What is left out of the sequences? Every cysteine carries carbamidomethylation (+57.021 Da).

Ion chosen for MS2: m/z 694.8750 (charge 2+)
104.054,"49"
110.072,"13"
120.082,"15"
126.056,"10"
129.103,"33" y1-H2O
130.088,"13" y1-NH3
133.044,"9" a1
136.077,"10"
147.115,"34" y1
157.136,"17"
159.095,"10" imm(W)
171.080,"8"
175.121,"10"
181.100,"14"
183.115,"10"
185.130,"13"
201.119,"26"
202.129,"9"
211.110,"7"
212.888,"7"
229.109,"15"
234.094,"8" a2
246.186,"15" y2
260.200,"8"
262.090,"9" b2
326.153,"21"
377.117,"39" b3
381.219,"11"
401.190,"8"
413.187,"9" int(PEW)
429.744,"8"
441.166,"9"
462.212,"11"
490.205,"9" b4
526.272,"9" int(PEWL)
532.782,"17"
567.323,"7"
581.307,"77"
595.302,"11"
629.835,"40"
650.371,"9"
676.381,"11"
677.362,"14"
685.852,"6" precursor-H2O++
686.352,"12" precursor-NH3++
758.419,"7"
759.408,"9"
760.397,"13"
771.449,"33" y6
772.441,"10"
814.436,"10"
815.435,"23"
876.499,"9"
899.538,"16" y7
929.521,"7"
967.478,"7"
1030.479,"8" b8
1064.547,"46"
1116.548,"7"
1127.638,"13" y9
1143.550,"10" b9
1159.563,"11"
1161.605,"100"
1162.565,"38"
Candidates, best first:
1. CTDIKPEWLVK (99%)
Modified residues: only the fixed ones | Calculated mass: 1387.7170 Da | Precursor mass error: +13.3 ppm | Bond coverage: 7 of 10 | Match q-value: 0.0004 | Source protein: ATP-dependent RNA helicase DHX15 (DHX15, O43143) | Location: 750-760 | Protein's organism: Homo sapiens

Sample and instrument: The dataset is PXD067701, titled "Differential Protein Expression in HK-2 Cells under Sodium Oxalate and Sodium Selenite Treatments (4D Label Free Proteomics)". Taxonomy: Homo sapiens. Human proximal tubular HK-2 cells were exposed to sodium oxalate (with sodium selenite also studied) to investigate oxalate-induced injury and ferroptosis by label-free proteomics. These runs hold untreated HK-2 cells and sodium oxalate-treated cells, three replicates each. Experimental condition: strain: HK-2; material: cells. The sample was digested using trypsin. Peptides were fragmented with HCD and the spectra were recorded on Q Exactive.